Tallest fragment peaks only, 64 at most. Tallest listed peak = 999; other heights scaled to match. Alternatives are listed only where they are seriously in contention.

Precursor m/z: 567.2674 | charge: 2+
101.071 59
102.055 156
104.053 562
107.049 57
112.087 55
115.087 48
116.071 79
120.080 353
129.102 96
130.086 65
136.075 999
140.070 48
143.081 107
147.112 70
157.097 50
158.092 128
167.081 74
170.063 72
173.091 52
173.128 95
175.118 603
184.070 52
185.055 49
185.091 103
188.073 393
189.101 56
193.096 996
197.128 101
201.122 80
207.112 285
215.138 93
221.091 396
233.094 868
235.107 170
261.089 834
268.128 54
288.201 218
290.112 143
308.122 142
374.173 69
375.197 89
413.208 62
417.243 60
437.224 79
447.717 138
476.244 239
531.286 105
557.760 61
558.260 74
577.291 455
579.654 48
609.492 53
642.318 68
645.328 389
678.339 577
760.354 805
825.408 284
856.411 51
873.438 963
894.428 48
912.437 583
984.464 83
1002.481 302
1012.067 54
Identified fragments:
y_1: 175.118
y_2: 288.201
y_3: 417.243
y_4: 531.286
y_5: 645.328
y_6: 760.354
y_7: 873.438
y_7^2+: 437.224
y_8: 1002.481
b_2: 261.089
b_3: 374.173
y_1-NH3: 158.092
y_7-NH3: 856.411
y_8-H2O: 984.464
a_2: 233.094
parent-H2O^2+: 558.260
immonium E: 102.055
immonium M: 104.053
immonium R-NH3: 112.087
Best hit: MEIDNNELR
Probability correct: 0.99
Formula: C45H76N14O18S | Mass error: +1.7 ppm | Matched intensity: 44% | Species: Brugia malayi | Order not fixed by the main ion series: none
Probably co-isolated: GYSFTTTAER, charge 2, m/z 566.77; its peaks: b_2 221.091, b_3 308.122, y_3 375.197, y_4 476.244, y_5 577.291, y_6 678.339, y_7 825.408, y_8 912.437

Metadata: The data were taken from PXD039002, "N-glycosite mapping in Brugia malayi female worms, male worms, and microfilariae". Sample origin: Brugia malayi. Recorded for this sample: material: whole worms; time: adult male; treatment: PNGase F deglycosylation in 18O water; extract: total tryptic peptides (no enrichment). Proteins were proteolysed with trypsin. Data acquired on Q Exactive.